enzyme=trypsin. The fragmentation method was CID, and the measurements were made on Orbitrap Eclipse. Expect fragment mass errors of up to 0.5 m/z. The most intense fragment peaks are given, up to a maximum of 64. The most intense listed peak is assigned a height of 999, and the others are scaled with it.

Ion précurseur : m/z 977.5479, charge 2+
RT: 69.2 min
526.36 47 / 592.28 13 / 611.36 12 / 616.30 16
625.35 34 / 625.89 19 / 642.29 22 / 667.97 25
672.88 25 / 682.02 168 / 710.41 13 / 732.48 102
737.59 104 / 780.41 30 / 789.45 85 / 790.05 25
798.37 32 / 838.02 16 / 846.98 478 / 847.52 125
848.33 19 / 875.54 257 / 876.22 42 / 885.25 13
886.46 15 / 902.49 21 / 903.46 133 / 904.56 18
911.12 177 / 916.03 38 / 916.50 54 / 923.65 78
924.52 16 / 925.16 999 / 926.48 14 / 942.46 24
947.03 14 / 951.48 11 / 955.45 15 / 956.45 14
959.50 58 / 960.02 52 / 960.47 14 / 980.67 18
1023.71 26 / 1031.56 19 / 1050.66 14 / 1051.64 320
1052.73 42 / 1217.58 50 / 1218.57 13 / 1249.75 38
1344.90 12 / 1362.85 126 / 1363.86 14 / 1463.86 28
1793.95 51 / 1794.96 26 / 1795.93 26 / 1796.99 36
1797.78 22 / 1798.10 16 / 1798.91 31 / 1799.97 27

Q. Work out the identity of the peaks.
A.
mz,ion
903.46,y9
1217.58,y12 +WGA
737.59,b1 +[TMTpro]-K[TMTpro]
923.65,b2 +W
980.67,b3 +G
1051.64,b4 +A
1249.75,b6 +PT
625.35,b6++
1362.85,b7 +I
682.02,b7++
1463.86,b8 +T
732.48,b8++
846.98,b10++ +ND
875.54,b11++ +G
925.16,b12++ +V
1023.71,a4
789.45,b9++ or y8-NH3
904.56,y9 iso1
924.52,b2 iso1
1052.73,b4 iso1
1218.57,y12 iso1
1363.86,b7 iso1

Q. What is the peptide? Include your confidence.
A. [TMTpro]-K[TMTpro]WGAPTITNDGVS - 99%

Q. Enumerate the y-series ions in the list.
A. y9 and y12.